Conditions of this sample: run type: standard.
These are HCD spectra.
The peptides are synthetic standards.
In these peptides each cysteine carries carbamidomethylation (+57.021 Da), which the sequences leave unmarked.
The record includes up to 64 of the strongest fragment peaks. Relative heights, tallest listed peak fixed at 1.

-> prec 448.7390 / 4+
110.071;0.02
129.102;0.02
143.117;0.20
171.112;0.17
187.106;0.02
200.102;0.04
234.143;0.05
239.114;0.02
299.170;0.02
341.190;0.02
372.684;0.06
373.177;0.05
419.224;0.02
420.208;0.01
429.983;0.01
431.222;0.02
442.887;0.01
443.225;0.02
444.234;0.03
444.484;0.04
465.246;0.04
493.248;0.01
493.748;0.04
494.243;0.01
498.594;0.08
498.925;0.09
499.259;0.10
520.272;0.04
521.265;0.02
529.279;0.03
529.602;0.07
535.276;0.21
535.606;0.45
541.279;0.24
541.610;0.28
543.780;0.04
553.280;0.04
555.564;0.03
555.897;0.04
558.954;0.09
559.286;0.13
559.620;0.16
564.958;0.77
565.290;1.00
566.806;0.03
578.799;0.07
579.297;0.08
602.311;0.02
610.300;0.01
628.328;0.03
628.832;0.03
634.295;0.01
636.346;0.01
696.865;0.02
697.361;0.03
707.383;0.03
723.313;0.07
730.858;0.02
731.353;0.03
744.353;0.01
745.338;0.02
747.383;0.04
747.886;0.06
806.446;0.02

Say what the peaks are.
{"234.143": "y2", "419.224": "y4", "520.272": "y5", "744.353": "y7", "372.684": "y7++", "493.748": "y9++", "578.799": "y11++", "628.328": "y12++", "696.865": "y13++", "747.383": "y14++", "498.594": "y14+++", "541.279": "y15+++", "564.958": "y16+++", "171.112": "b2", "299.170": "b3", "636.346": "b6", "707.383": "b7", "806.446": "b8", "129.102": "y1-H2O", "143.117": "a2", "444.234": "precursor-H2O++++", "444.484": "precursor-NH3++++", "110.071": "imm. H", "498.925": "y14+++ isotope", "499.259": "y14+++ 2nd isotope", "541.610": "y15+++ isotope", "565.290": "y16+++ isotope", "579.297": "y11++ isotope", "628.832": "y12++ isotope", "697.361": "y13++ isotope", "747.886": "y14++ isotope"}

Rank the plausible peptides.
VAQTHVAVLESHTGQSK
Conf.: very strong, 99%